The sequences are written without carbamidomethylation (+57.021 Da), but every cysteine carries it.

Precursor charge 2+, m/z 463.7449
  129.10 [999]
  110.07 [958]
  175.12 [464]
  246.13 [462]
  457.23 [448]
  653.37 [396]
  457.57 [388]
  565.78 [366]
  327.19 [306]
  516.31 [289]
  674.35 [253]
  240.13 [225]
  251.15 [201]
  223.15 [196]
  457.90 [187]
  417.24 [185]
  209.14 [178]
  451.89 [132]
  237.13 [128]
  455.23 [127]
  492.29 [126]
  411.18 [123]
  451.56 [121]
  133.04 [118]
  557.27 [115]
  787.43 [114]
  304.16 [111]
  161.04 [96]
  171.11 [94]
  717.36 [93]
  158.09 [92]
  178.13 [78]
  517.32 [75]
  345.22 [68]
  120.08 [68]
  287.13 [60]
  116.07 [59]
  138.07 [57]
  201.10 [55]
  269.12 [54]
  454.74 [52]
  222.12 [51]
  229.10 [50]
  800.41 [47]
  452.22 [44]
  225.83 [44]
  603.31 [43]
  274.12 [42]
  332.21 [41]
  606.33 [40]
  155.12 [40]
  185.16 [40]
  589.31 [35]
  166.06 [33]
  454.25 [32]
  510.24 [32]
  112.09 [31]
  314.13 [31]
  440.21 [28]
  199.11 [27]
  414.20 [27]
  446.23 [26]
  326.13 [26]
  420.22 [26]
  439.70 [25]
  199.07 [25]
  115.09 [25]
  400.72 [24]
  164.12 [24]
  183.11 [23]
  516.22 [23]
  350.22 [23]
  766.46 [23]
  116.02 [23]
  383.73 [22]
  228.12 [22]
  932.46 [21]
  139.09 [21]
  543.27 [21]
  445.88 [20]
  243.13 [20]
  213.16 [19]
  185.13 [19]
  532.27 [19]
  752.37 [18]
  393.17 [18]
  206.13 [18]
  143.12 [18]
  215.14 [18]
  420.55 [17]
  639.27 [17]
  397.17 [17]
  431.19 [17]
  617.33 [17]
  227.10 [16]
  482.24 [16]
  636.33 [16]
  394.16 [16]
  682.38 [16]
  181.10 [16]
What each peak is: y(1) = 175.12 | y(2) = 304.16 | y(3) = 417.24 | y(4) = 516.31 | y(5) = 653.37 | y(5)^2 = 327.19 | y(6) = 766.46 | y(6)^2 = 383.73 | b(2) = 274.12 | b(3) = 411.18 | b(4) = 510.24 | b(6) = 752.37 | y(1)-17 = 158.09 | y(2)-17 = 287.13 | b(3)-18 = 393.17 | a(1) = 133.04 | a(2) = 246.13 | p-18^2 = 454.74 | p-17^2 = 455.23 | internal-IHV = 350.22 | H immonium = 110.07 | R-17 immonium = 112.09
Peptide: CIHVIER
Certainty: almost certain
PTMs: only the fixed ones
Chemical formula: C39H67N13O11S
Bonds covered: 6 of 6
Organism: Homo sapiens
Neutral mass: 925.475 Da

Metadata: Sampled organism(s): Homo sapiens. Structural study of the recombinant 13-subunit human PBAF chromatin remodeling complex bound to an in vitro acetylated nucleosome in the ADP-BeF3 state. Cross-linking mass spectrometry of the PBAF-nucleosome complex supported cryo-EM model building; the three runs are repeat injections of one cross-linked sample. Sample conditions: strain: Expi293F; material: purified recombinant PBAF complex bound to acetylated nucleosome; treatment: DSS cross-linking with ADP-BeF3. Protease for the digest: trypsin. Acquisition: HCD on Q Exactive.